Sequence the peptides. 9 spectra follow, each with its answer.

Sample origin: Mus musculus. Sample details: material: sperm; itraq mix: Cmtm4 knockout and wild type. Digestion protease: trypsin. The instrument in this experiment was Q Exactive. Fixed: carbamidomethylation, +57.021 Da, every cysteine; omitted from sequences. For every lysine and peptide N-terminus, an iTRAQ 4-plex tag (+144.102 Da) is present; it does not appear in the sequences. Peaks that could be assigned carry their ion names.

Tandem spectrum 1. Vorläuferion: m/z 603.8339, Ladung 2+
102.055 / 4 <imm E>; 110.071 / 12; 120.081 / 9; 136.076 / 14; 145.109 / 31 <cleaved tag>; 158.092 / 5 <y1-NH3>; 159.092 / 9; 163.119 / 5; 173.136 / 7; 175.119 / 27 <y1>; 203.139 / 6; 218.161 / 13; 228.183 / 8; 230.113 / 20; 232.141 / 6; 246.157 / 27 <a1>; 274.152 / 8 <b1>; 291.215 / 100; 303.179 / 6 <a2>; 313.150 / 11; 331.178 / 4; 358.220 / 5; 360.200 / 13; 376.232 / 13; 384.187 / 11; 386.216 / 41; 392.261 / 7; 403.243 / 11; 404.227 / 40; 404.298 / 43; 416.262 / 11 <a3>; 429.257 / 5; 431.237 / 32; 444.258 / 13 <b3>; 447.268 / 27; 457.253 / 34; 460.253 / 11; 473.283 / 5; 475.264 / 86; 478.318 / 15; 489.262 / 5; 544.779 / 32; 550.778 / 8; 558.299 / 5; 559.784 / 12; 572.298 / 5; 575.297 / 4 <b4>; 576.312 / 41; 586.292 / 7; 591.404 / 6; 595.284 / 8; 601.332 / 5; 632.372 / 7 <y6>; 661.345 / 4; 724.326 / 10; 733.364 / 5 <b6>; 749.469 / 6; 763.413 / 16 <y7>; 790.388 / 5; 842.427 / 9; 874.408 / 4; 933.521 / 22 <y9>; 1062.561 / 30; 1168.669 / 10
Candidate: EGIMSAVSLR
Reliability: 0.99
Explained intensity: 18%
Source protein: Inositol polyphosphate 5-phosphatase K (Inpp5k, Q8C5L6)

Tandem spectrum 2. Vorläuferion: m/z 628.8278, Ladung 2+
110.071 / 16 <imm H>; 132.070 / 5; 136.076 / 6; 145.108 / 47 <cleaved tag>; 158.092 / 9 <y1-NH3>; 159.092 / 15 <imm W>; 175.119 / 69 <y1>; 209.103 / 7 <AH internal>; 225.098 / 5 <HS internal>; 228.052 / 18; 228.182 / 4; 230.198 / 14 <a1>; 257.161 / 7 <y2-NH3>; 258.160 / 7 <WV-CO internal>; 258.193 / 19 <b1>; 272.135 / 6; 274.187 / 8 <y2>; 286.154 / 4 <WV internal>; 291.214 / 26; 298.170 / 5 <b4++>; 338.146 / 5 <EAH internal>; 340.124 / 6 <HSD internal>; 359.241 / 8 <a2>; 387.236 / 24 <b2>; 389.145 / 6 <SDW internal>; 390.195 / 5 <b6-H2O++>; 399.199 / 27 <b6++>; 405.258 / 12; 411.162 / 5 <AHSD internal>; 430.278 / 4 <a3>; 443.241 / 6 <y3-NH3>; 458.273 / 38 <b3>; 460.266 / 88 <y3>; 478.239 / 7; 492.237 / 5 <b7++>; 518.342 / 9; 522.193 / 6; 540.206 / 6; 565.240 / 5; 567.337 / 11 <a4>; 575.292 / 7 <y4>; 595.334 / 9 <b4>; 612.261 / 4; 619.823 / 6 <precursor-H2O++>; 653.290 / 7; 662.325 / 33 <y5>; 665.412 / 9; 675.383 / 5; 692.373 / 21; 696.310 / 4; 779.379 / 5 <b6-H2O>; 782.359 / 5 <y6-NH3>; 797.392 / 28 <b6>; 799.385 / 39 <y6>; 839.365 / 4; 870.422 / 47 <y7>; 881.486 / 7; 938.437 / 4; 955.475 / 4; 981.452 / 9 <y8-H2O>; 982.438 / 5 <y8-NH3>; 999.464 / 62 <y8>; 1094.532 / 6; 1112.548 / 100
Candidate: LEAHSDWVR
Reliability: 0.99
Explained intensity: 72%
Source protein: Protein SEC13 homolog (Sec13, Q9D1M0)

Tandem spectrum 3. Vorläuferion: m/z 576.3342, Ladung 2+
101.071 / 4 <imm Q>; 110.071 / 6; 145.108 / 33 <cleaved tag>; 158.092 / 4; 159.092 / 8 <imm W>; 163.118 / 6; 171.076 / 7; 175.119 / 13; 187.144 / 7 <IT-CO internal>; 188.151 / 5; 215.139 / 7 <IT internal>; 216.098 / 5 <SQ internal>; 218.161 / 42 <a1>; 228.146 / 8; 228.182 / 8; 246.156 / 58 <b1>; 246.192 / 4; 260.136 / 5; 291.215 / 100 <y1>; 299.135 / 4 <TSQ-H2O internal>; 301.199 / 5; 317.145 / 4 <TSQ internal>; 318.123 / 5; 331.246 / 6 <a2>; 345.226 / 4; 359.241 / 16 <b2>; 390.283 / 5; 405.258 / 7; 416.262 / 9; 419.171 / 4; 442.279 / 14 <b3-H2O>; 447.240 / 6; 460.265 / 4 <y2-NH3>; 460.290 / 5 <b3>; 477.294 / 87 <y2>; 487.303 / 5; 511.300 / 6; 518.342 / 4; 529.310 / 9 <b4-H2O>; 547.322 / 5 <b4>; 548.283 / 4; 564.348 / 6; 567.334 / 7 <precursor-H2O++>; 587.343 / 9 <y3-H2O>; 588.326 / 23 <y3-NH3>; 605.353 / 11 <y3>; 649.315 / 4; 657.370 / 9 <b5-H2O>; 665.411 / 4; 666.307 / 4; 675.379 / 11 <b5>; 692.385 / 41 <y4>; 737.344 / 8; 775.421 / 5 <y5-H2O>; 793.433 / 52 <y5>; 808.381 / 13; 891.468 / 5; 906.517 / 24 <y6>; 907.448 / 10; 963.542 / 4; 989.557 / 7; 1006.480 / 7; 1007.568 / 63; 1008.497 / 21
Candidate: TITSQWK
Reliability: 0.95
Lower-ranked matches: TLTSQWK, 0.05
I/L variants: identical fragment masses.
Explained intensity: 68%

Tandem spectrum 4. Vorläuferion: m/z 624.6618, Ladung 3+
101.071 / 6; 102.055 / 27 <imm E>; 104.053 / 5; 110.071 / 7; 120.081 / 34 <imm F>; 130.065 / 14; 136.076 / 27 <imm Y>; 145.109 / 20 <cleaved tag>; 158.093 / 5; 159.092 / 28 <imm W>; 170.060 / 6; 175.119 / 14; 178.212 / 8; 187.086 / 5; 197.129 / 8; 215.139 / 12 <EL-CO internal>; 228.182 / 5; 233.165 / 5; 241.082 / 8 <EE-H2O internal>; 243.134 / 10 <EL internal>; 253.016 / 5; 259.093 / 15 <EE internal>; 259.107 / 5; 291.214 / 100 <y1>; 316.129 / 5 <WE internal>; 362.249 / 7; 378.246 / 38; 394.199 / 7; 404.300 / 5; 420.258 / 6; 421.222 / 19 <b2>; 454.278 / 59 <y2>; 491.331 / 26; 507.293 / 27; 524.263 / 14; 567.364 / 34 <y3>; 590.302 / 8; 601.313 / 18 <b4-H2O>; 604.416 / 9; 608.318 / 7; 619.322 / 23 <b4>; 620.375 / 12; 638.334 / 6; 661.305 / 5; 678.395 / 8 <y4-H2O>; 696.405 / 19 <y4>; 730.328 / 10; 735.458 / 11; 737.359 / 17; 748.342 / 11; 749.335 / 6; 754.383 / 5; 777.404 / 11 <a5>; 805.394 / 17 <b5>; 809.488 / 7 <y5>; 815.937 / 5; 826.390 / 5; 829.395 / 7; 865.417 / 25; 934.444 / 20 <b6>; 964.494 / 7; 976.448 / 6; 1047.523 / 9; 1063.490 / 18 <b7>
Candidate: FEPTWEELELYK
Reliability: 0.99
Explained intensity: 57%
Source protein: GDP-fucose protein O-fucosyltransferase 2 (Pofut2, Q8VHI3)

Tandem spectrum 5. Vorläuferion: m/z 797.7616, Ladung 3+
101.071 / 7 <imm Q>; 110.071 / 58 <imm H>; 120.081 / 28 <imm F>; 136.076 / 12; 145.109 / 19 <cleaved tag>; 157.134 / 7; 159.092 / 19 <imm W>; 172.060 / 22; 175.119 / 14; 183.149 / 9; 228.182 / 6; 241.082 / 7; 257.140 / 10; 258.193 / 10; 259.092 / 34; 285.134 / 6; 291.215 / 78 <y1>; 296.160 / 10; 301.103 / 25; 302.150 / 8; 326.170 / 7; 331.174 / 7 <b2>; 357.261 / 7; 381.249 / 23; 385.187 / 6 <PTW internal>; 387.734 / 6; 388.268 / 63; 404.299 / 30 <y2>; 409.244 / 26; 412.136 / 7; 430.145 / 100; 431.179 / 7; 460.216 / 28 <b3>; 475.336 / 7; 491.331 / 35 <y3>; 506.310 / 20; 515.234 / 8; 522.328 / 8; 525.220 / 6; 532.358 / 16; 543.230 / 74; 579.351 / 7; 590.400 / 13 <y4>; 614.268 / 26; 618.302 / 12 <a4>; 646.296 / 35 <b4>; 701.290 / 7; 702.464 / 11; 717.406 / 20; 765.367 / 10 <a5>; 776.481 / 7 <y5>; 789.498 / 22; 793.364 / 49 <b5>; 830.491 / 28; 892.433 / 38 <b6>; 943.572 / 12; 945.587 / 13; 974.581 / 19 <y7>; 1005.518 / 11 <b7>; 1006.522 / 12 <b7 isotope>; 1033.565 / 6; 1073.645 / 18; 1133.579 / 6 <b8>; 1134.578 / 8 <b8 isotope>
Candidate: GEEWFVLQHFPTWVSLK
Reliability: 0.99
Explained intensity: 42%
Source protein: Fascin-3 (Fscn3, Q9QXW4)

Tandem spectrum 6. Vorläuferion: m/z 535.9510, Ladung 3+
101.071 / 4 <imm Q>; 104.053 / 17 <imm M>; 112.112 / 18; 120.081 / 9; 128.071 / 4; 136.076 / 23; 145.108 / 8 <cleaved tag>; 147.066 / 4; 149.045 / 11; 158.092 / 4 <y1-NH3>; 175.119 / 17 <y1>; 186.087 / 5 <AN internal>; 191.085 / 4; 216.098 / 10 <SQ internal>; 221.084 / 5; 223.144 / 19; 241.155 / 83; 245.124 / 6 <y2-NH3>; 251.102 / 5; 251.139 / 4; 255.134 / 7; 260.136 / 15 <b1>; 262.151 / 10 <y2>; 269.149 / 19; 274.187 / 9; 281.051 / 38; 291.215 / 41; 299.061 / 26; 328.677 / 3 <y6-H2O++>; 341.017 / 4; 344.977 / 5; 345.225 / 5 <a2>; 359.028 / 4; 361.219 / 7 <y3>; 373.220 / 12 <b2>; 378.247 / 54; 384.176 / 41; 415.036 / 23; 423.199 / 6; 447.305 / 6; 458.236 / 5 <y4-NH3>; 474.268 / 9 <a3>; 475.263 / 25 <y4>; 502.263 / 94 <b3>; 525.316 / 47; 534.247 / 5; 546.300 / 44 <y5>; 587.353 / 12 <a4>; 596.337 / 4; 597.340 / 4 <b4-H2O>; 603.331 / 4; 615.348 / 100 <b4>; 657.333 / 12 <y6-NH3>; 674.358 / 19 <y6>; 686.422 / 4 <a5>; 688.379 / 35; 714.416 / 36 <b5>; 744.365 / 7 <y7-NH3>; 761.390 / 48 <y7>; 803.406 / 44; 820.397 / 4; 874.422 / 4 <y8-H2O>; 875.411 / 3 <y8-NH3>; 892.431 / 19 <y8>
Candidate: DIELVMSQANVSR
Reliability: 0.99
Explained intensity: 48%
Source protein: Nascent polypeptide-associated complex subunit alpha (Naca, Q60817)

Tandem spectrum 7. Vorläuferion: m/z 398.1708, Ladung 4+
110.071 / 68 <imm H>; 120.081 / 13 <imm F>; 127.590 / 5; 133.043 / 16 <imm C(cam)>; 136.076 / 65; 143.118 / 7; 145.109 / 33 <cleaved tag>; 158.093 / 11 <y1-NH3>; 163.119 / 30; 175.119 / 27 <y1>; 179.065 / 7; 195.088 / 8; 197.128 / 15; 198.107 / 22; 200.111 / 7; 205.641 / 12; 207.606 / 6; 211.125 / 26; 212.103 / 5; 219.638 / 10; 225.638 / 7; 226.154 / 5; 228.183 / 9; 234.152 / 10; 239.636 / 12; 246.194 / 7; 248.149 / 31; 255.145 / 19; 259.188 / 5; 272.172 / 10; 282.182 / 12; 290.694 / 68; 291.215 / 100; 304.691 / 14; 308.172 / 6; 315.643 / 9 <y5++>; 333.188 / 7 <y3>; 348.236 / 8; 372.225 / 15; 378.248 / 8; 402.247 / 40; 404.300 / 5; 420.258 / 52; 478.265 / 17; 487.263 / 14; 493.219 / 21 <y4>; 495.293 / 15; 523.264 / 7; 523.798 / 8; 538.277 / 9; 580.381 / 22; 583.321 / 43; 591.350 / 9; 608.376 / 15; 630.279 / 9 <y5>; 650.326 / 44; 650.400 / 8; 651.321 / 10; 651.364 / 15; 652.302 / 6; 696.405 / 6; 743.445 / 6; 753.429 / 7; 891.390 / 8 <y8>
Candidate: HCCPGGFHCSAR
Reliability: 0.90
Explained intensity: 19%
Source protein: Progranulin (Grn, P28798)

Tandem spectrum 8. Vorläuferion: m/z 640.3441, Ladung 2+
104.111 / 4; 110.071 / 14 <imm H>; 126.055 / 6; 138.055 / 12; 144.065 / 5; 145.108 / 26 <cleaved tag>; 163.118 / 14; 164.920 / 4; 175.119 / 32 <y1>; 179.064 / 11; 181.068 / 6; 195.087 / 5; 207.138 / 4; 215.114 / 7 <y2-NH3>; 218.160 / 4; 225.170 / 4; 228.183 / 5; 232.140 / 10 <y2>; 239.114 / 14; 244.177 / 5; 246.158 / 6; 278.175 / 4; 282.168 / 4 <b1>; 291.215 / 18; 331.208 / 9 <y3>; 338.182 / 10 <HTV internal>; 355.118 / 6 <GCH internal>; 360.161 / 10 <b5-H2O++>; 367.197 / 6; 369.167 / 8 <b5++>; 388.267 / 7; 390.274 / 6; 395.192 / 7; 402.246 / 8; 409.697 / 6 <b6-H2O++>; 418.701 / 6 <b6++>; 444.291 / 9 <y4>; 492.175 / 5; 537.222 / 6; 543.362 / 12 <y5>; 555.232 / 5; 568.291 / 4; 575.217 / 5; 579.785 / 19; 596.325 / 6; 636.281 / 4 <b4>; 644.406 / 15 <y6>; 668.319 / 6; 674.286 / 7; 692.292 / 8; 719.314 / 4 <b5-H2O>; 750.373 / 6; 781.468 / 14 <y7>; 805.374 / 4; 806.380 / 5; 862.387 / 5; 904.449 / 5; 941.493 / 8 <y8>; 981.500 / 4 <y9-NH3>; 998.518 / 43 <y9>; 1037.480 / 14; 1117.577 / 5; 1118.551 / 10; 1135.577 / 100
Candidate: HGCHTVIVGR
Reliability: 0.99
Explained intensity: 40%
Source protein: Peroxisomal 2,4-dienoyl-CoA reductase [(3E)-enoyl-CoA-producing] (Decr2, Q9WV68)

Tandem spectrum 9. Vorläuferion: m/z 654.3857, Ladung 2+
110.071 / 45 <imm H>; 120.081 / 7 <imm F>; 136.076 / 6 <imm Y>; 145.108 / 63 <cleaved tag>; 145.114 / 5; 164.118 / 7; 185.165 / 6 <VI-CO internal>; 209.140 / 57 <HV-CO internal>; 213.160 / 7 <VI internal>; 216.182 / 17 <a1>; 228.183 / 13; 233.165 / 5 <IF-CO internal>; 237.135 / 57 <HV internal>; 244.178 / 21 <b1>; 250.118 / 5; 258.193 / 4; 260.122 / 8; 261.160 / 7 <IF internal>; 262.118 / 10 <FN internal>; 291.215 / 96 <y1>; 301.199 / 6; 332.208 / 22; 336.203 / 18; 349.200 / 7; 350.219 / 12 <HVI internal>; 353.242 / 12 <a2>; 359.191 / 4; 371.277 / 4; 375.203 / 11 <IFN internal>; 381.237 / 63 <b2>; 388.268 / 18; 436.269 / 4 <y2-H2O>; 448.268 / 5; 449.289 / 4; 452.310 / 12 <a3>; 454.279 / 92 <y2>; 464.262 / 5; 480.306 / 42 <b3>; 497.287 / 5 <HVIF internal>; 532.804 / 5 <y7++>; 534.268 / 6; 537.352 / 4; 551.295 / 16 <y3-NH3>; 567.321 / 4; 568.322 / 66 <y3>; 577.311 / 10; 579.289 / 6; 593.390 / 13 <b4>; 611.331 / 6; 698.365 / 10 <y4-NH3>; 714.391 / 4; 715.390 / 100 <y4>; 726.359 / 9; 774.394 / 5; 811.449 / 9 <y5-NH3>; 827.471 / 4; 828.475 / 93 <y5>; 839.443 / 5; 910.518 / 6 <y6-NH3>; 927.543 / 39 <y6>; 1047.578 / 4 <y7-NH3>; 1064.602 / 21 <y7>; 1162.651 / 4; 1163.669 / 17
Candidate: VHVIFNYK
Reliability: 0.99
Explained intensity: 83%
Source protein: Calreticulin (Calr, P14211)